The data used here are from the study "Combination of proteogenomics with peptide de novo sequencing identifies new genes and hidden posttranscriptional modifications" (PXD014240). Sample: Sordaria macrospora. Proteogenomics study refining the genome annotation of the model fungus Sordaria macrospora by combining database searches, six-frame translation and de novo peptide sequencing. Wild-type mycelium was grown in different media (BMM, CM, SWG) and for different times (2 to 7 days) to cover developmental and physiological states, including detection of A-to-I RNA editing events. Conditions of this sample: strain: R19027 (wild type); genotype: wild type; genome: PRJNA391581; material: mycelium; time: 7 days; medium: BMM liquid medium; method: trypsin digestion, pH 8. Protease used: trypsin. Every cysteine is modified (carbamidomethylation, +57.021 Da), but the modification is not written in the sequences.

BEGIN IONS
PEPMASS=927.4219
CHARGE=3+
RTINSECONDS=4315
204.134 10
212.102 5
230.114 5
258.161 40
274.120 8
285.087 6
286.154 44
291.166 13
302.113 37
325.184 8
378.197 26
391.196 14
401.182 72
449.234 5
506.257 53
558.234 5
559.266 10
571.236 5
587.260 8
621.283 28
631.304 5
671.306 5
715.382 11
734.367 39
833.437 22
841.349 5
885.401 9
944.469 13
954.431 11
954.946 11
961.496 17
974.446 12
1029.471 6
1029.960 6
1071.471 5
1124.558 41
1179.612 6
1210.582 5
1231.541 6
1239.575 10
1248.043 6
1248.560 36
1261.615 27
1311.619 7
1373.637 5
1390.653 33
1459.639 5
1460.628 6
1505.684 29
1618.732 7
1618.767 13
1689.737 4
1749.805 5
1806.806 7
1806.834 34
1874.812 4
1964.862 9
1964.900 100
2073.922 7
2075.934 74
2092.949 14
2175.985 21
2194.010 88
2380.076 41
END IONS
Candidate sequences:
- VWDWTQGTGMIN(deam)EHYQVLDGASSGK, very strong, 99%
Mods: deamidation on N12
Molecular formula: C122H178N32O41S
Error: -3.9 ppm
Explained intensity: 83%
Backbone bonds with an ion: 21 of 24
Protein: Mannan endo-1,6-alpha-mannosidase (SMACR_01656, A0A8S8ZC70)
Position in protein: 213-237
Protein's organism: Sordaria macrospora
Precursor neutral mass: 2779.244 Da
Annotated peaks:
| m/z | ion |
|---|---|
| 1964.900 | y19 |
| 2194.010 | y21 |
| 2075.934 | y20-NH3 |
| 401.182 | b3 |
| 506.257 | y6 |
| 286.154 | b2 |
| 2380.076 | y22 |
| 1124.558 | y11 |
| 258.161 | a2 |
| 734.367 | y8 |
| 302.113 | int(WD) |
| 1806.834 | y17 |
| 1390.653 | y13 |
| 1505.684 | y14 |
| 621.283 | y7 |
| 1261.615 | y12 |
| 378.197 | y4 |
| 833.437 | y9 |
| 2175.985 | y21-H2O |
| 961.496 | y10 |
| 391.196 | int(YQV) |
| 2092.949 | y20 |
| 1618.767 | y15 |
| 291.166 | y3 |
| 944.469 | y10-NH3 |
| 974.446 | b8 |
| 559.266 | a4 |
| 204.134 | y2 |
| 274.120 | int(WD-CO) |
| 587.260 | b4 |
| 230.114 | int(TQ) |
| 631.304 | y12++ |
| 1749.805 | y16 |
| 558.234 | int(EHYQ) |
| 1373.637 | y13-NH3 |
| 449.234 | y5 |
| 212.102 | int(TQ-H2O) |